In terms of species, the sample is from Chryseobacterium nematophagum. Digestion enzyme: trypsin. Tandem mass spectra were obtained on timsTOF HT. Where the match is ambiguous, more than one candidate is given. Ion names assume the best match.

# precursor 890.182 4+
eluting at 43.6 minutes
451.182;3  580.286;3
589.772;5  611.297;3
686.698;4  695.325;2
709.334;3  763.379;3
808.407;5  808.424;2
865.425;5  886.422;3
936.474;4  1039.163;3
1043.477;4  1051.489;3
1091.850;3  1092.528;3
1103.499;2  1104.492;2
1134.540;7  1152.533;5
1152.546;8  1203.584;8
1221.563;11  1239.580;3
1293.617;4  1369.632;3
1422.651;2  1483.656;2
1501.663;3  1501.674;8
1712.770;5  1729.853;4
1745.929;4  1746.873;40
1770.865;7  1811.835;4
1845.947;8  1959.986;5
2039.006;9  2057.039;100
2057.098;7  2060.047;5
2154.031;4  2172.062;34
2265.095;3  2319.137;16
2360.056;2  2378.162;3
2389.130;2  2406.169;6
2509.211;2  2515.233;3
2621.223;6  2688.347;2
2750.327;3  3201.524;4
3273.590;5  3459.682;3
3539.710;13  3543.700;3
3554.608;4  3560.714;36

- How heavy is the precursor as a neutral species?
  The calculation (m/z − 1.00728) × 4 returns 3556.699 Da.

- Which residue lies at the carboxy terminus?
  Arginine, written R.

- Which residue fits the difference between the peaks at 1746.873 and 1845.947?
  The interval measures 99.074 and matches valine (V), residue mass 99.068.

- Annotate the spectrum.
  709.334  y5
1043.477  y8
1293.617  y10
1422.651  y11
1746.873  y14
1845.947  y15
1959.986  y16
2057.039  y17
2172.062  y18
2319.137  y19
2406.169  y20
1203.584  y20(2+)
2750.327  y24
3201.524  y28
695.325  b6
808.407  b7
865.425  b8
936.474  b9
1051.489  b10
1152.546  b11
1239.580  b12
1501.674  b14
1712.770  b16
1811.835  b17
2265.095  b21
2378.162  b22
2515.233  b23
2039.006  y17-H2O
2154.031  y18-H2O
2389.130  y20-NH3
1134.540  b11-H2O
1221.563  b12-H2O
1369.632  b13-NH3
1483.656  b14-H2O
451.182  internal DTSF

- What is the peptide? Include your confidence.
  VWASHNLGADTSFDPNVPVKEIHGNYYQWGR, confident

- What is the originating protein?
  Uncharacterized protein (D1632_14965, A0A3M7LBG2), residues 443 to 473.

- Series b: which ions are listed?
  b6, b7, b8, b9, b10, b11, b12, b14, b16, b17, b21, b22 and b23.

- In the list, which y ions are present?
  y5, y8, y10, y11, y14, y15, y16, y17, y18, y19, y20, y24 and y28.